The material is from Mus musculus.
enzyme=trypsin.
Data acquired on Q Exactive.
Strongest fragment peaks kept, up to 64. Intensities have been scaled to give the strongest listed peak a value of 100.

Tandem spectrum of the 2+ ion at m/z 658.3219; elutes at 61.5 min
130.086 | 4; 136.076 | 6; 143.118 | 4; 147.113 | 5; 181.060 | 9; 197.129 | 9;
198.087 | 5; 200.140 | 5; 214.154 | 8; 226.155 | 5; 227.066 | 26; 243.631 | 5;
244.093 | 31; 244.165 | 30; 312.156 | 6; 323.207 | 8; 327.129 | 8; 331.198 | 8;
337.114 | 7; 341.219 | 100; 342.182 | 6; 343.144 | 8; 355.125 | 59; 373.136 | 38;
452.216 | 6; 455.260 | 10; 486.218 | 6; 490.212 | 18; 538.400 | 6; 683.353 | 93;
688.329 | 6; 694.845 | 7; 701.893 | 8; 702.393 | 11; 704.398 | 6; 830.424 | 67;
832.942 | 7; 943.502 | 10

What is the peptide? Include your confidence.
EDQIFPMNPPK
Est. probability: 99%

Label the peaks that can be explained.
y(3)+ 341.219
y(6)+ 683.353
y(7)+ 830.424
b(3)-H2O+ 355.125
b(3)+ 373.136
internal DQ 244.093
y(2)+ 244.165
b(2)-H2O+ 227.066
internal FPMN 490.212
y(8)+ 943.502
y(4)+ 455.260
y(3)-H2O+ 323.207
internal PMN 343.144
y(6)++ 342.182
b(4)+ 486.218
y(1)+ 147.113
y(2)-H2O+ 226.155
y(1)-NH3+ 130.086

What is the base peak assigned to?
Peak m/z 341.219 -> y(3)+: the last 3 residues (PPK), charge 1+.

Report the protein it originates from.
Myosin-2 (Myh2, G3UW82), residues 74 to 84.

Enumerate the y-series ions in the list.
y1, y2, y3, y4, y6, y7 and y8.

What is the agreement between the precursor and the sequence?
Calc. m/z 658.3212, error +1.1 ppm.